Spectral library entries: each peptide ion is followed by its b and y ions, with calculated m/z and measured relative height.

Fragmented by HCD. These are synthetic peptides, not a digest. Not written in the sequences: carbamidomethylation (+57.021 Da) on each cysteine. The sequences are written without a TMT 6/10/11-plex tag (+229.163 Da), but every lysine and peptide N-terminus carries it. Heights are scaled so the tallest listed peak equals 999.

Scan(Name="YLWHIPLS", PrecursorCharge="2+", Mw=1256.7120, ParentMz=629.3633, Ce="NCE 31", mz_values=[110.071, 219.134, 316.187, 393.234, 415.232, 429.271, 471.774, 506.318, 520.300, 576.842, 692.397, 829.456, 942.540], intensity_values=[100, 60, 559, 60, 609, 60, 110, 130, 40, 40, 400, 999, 619], label=["immonium H", "y2", "y3", "b1", "b4++", "y4", "b5++", "b2", "b6++", "b7++", "b3", "b4", "b5"])

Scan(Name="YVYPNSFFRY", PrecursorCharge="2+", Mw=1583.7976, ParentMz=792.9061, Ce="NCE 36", mz_values=[182.081, 338.182, 393.234, 465.727, 485.251, 492.302, 632.319, 655.365, 702.369, 719.351, 752.418, 833.394, 866.461, 930.447, 953.493, 1093.510, 1100.561, 1192.579, 1247.630], intensity_values=[20, 70, 809, 10, 50, 749, 60, 999, 130, 100, 20, 50, 190, 729, 300, 460, 140, 549, 100], label=["y1", "y2", "b1", "y7++", "y3", "b2", "y4", "b3", "b9++", "y5", "b4", "y6", "b5", "y7", "b6", "y8", "b7", "y9", "b8"])

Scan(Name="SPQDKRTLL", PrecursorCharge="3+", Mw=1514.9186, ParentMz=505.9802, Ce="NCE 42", mz_values=[132.102, 245.186, 317.202, 414.255, 430.300, 487.813, 502.335, 507.803, 542.314, 551.843, 600.369, 657.341, 859.593], intensity_values=[80, 60, 739, 20, 999, 30, 30, 200, 100, 10, 250, 519, 10], label=["y1", "y2", "b1", "b2", "y5++", "y6++", "y4", "b5++", "b3", "y7++", "y8++", "b4", "y5"])

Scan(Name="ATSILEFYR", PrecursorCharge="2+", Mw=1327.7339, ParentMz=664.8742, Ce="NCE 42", mz_values=[175.119, 301.207, 338.182, 402.255, 485.251, 489.287, 602.371, 614.293, 715.455, 727.377, 840.461, 844.498, 927.493, 991.566, 1028.541], intensity_values=[969, 360, 170, 240, 490, 789, 999, 80, 569, 110, 60, 579, 100, 60, 130], label=["y1", "b1", "y2", "b2", "y3", "b3", "b4", "y4", "b5", "y5", "y6", "b6", "y7", "b7", "y8"])

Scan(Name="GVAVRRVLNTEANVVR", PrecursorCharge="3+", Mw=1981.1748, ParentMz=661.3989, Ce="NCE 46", mz_values=[175.119, 274.187, 287.192, 356.737, 373.256, 386.260, 434.788, 457.297, 487.299, 540.864, 556.366, 558.336, 597.885, 635.865, 648.409, 687.378, 712.467, 712.930, 713.916, 748.449, 788.426, 805.470, 902.469, 1015.553, 1114.621], intensity_values=[999, 120, 160, 40, 70, 200, 40, 360, 40, 20, 200, 220, 30, 60, 30, 70, 50, 130, 50, 30, 110, 170, 80, 90, 80], label=["y1", "y2", "b1", "b5++", "y3", "b2", "b6++", "b3", "y4", "b8++", "b4", "y5", "b9++", "y11++", "b10++", "y6", "b5", "b11++", "y12++", "b12++", "y7", "b13++", "y8", "y9", "y10"])

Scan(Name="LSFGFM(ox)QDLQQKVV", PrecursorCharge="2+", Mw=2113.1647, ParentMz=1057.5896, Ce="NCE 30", mz_values=[343.254, 430.286, 574.413, 577.355, 634.376, 702.471, 781.445, 830.530, 928.480, 943.614, 949.516, 999.050, 1171.566, 1186.699, 1284.650, 1333.735, 1412.708, 1537.825], intensity_values=[827, 698, 398, 473, 344, 354, 419, 279, 150, 806, 892, 999, 387, 150, 107, 64, 107, 118], label=["b1", "b2", "y3", "b3", "b4", "y4", "b5", "y5", "b6", "y6", "b12++", "b13++", "b8", "y8", "b9", "y9", "b10", "y11"])

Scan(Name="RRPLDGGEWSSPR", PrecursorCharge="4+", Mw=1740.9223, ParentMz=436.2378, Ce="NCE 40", mz_values=[136.589, 175.119, 271.690, 272.172, 289.850, 308.857, 327.865, 359.204, 370.879, 376.758, 386.271, 434.272, 446.236, 462.782, 491.293, 555.815, 632.315], intensity_values=[48, 596, 32, 483, 177, 32, 32, 419, 16, 113, 64, 500, 999, 161, 274, 338, 113], label=["y2++", "y1", "b2++", "y2", "b5+++", "b6+++", "b7+++", "y3", "b8+++", "b4++", "b1", "b5++", "y4", "b6++", "b7++", "b8++", "y5"])

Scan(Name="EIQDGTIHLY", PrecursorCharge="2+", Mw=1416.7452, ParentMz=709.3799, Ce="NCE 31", mz_values=[182.081, 295.165, 359.213, 432.224, 472.297, 545.308, 562.301, 600.355, 618.843, 703.377, 715.382, 772.404, 873.452, 986.536, 1059.547, 1123.594], intensity_values=[10, 40, 50, 190, 60, 20, 619, 60, 160, 30, 220, 90, 639, 999, 20, 30], label=["y1", "y2", "b1", "y3", "b2", "y4", "b8++", "b3", "b9++", "y6", "b4", "b5", "b6", "b7", "y9", "b8"])